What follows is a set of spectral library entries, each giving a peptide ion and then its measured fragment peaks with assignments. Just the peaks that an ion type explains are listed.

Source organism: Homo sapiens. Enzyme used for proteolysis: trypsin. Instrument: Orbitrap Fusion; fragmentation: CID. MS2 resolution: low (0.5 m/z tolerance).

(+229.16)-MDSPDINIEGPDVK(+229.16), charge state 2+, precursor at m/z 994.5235
mz:376.33 int:33 y1
mz:475.34 int:53 y2
mz:476.23 int:100 b2
mz:477.31 int:14 b2 isotope
mz:563.22 int:14 b3
mz:590.32 int:13 y3
mz:687.40 int:15 y4
mz:744.43 int:71 y5
mz:745.37 int:18 y5 isotope
mz:775.37 int:64 b5
mz:776.32 int:17 b5 isotope
mz:873.45 int:21 y6
mz:888.46 int:17 b6
mz:985.88 int:31 precursor-H2O^2
mz:986.59 int:26 y7
mz:1002.48 int:22 b7
mz:1100.57 int:19 y8
mz:1115.59 int:20 b8
mz:1213.67 int:38 y9
mz:1214.62 int:21 y9 isotope
mz:1244.59 int:54 b9
mz:1245.54 int:25 b9 isotope
mz:1301.51 int:15 b10
mz:1381.63 int:14 b11-NH3
mz:1425.79 int:19 y11
mz:1512.85 int:40 y12
mz:1513.77 int:64 b12
mz:1514.72 int:35 b12 isotope
Certainty: firm

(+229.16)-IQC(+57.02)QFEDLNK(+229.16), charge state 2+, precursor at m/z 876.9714
mz:315.30 int:9 a1
mz:343.23 int:17 b1
mz:376.26 int:13 y1
mz:471.27 int:14 b2
mz:490.33 int:15 y2
mz:603.42 int:89 y3
mz:604.45 int:7 y3 isotope
mz:631.21 int:9 b3
mz:718.45 int:25 y4
mz:759.40 int:15 b4
mz:847.48 int:11 y5
mz:867.82 int:20 precursor-H2O^2
mz:906.49 int:6 b5
mz:994.56 int:17 y6
mz:1035.50 int:23 b6
mz:1104.49 int:6 y7-H2O
mz:1105.63 int:7 y7-NH3
mz:1150.55 int:100 b7
mz:1151.59 int:18 b7 isotope
mz:1263.66 int:13 b8
mz:1282.67 int:18 y8
mz:1377.71 int:15 b9
mz:1378.62 int:6 b9 isotope
mz:1392.76 int:6 y9-H2O
mz:1393.66 int:11 y9-NH3
mz:1410.72 int:28 y9
Certainty: firm

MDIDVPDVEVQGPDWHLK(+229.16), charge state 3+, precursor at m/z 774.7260
mz:360.03 int:3 b3
mz:475.22 int:5 b4
mz:489.42 int:4 y2
mz:574.27 int:27 b5
mz:575.30 int:7 b5 isotope
mz:719.69 int:6 y10^2
mz:812.38 int:4 y4
mz:826.48 int:3 y12^2
mz:874.90 int:100 y13^2
mz:885.46 int:3 b8
mz:924.71 int:7 y14^2
mz:982.23 int:12 y15^2
Certainty: firm